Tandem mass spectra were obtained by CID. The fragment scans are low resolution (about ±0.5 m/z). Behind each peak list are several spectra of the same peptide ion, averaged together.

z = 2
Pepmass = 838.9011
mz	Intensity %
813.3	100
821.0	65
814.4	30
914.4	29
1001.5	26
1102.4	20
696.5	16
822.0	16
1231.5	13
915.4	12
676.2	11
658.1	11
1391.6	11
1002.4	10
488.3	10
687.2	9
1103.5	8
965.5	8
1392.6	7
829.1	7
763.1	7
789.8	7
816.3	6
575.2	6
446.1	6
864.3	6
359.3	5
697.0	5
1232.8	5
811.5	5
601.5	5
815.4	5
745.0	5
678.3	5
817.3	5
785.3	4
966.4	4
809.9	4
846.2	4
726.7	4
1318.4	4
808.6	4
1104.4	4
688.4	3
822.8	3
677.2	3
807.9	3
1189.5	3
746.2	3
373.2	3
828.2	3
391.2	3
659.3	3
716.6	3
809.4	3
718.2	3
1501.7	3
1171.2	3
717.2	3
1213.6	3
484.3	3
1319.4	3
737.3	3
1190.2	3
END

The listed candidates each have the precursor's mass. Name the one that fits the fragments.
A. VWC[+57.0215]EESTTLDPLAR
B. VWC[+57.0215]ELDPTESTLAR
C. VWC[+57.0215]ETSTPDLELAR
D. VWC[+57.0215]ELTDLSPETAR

Best fit: C
Matched b and y ions: 10 for A, 12 for B, 19 for C and 9 for D.

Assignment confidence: 99%
Fragment assignments: {"y7": 813.3, "y7 13C": 814.4, "y8": 914.4, "y9": 1001.5, "y10": 1102.4, "y12++": 696.5, "y11": 1231.5, "y8 13C": 915.4, "b5": 676.2, "b5-H2O": 658.1, "y12": 1391.6, "y9 13C": 1002.4, "y4": 488.3, "y12-H2O++": 687.2, "y10 13C": 1103.5, "y12 13C": 1392.6, "b6": 763.1, "b4": 575.2, "b3": 446.1, "b7": 864.3, "y3": 359.3, "b7-H2O": 846.2, "b11": 1318.4, "b5 13C": 677.2, "b10": 1189.5, "y11-H2O": 1213.6, "b11 13C": 1319.4}